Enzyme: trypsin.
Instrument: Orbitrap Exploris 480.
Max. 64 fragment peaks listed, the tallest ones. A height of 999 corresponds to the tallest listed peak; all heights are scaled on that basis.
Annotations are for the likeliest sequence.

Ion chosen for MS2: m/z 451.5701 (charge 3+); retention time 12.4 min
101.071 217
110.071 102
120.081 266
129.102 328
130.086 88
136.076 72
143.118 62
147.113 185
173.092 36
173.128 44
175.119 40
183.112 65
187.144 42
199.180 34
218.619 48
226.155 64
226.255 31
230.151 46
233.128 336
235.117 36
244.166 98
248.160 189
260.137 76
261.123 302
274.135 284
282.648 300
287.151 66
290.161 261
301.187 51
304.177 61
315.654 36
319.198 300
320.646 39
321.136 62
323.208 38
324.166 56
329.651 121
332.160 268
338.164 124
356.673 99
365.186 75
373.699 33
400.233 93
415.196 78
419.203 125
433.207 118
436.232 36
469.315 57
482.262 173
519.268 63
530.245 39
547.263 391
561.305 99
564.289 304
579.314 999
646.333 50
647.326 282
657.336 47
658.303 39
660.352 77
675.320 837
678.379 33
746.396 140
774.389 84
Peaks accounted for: y5 at 579.31; b5 at 675.32; b4 at 547.26; internal-PY-CO at 233.13; y1-H2O at 129.10; internal-PY at 261.12; y3 at 319.20; b4^2 at 274.14; a5 at 647.33; internal-PYA at 332.16; immonium F at 120.08; y5^2 at 290.16; immonium Q at 101.07; y2 at 248.16; y1 at 147.11; y4 at 482.26; a6 at 746.40; b3 at 419.20; b5^2 at 338.16; b5-NH3^2 at 329.65; internal-PYAT at 433.21; y5-H2O at 561.31; y1-NH3 at 130.09; b6 at 774.39; immonium Y at 136.08; b2-NH3 at 287.15; a4 at 519.27; b2 at 304.18; y3-H2O at 301.19; y2-H2O at 230.15; internal-AT at 173.09; y6 at 678.38
Call: FRDQQVPYATK
Confidence: 99%
Precursor mass error: +0.0 ppm
Explained intensity: 75%
Cleavages seen: 9 of 10
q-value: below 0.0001
Precursor neutral mass: 1351.688 Da